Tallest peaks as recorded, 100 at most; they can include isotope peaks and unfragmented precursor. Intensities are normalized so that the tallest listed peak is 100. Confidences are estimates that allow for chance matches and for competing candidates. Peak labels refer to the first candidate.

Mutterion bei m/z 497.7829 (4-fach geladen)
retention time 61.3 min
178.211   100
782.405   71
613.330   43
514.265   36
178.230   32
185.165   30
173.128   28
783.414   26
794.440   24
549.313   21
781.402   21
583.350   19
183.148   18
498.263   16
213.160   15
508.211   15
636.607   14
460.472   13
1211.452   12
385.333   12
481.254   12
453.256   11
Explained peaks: 782.405 (y14^2), 185.165 (a2), 213.160 (b2)
Peptide: LVVLM(ox)TSSELNVLTPSLR
Confidence in the match: 0.60
Other candidates: none

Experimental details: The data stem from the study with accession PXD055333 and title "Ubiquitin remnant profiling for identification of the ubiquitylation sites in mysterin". Taxonomy: Homo sapiens. The peptides result from digestion with trypsin. Recorded with HCD fragmentation (instrument: Orbitrap Fusion Lumos).